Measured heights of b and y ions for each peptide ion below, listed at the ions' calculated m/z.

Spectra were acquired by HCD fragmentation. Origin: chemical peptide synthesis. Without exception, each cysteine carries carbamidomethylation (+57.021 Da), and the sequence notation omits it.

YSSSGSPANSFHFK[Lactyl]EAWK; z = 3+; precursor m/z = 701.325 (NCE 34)
147.113 : 100% <y_1>
251.103 : 54% <b_2>
333.192 : 28% <y_2>
404.229 : 18% <y_3>
683.333 : 22% <y_10^2>
733.388 : 18% <y_5>
767.378 : 58% <y_12^2>
880.456 : 41% <y_6>
1017.515 : 21% <y_7>
1365.659 : 22% <y_10>
1533.749 : 19% <y_12>

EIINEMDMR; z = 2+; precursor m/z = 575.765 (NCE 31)
175.119 : 32% <y_1>
243.134 : 55% <b_2>
306.159 : 91% <y_2>
356.218 : 3% <b_3>
398.160 : 2% <y_6^2>
421.186 : 22% <y_3>
454.702 : 1% <y_7^2>
470.261 : 3% <b_4>
552.227 : 43% <y_4>
599.304 : 2% <b_5>
681.269 : 36% <y_5>
730.344 : 1% <b_6>
795.312 : 100% <y_6>
908.396 : 75% <y_7>
1021.481 : 4% <y_8>

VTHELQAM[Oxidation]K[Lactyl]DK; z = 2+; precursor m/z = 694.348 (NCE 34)
147.113 : 19% <y_1>
262.140 : 16% <y_2>
338.182 : 47% <b_3>
462.256 : 34% <y_3>
467.225 : 53% <b_4>
594.290 : 100% <y_9^2>
644.814 : 28% <y_10^2>
680.328 : 34% <y_5>
808.387 : 19% <y_6>
921.471 : 50% <y_7>
1050.514 : 49% <y_8>
1187.573 : 24% <y_9>

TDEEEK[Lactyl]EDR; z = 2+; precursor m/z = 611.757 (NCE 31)
175.119 : 30% <y_1>
217.082 : 100% <b_2>
290.146 : 17% <y_2>
310.156 : 3% <y_4^2>
346.124 : 15% <b_3>
374.677 : 1% <y_5^2>
419.188 : 30% <y_3>
439.199 : 1% <y_6^2>
475.167 : 6% <b_4>
503.720 : 1% <y_7^2>
604.210 : 3% <b_5>
619.305 : 25% <y_4>
748.347 : 30% <y_5>
804.326 : 1% <b_6>
877.390 : 44% <y_6>
1006.432 : 50% <y_7>
1121.459 : 13% <y_8>

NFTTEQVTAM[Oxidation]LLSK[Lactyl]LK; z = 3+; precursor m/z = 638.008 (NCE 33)
147.113 : 19% <y_1>
260.197 : 21% <y_2>
262.119 : 41% <b_2>
363.166 : 10% <b_3>
460.313 : 24% <y_3>
460.778 : 5% <y_7^2>
464.214 : 3% <b_4>
547.345 : 100% <y_4>
593.257 : 7% <b_5>
660.429 : 87% <y_5>
721.315 : 17% <b_6>
773.513 : 67% <y_6>
820.384 : 8% <b_7>
920.549 : 35% <y_7>
921.431 : 5% <b_8>
991.586 : 29% <y_8>
992.468 : 5% <b_9>
1092.633 : 40% <y_9>
1139.504 : 4% <b_10>
1191.702 : 10% <y_10>
1319.760 : 4% <y_11>

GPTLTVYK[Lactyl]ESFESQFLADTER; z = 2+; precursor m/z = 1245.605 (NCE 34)
155.081 : 30% <b_2>
175.119 : 100% <y_1>
256.129 : 39% <b_3>
405.209 : 94% <y_3>
520.236 : 26% <y_4>
591.273 : 40% <y_5>
704.357 : 21% <y_6>
851.426 : 20% <y_7>
1066.516 : 49% <y_9>
1195.559 : 25% <y_10>
1342.627 : 25% <y_11>
1429.659 : 61% <y_12>
1558.702 : 54% <y_13>
1758.818 : 38% <y_14>
1921.881 : 40% <y_15>

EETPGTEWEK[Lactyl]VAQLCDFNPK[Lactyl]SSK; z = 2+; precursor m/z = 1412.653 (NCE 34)
147.113 : 10% <y_1>
259.092 : 10% <b_2>
321.177 : 26% <y_3>
618.346 : 100% <y_5>
732.389 : 22% <y_6>
879.457 : 18% <y_7>
994.484 : 14% <y_8>
1296.084 : 13% <b_21^2>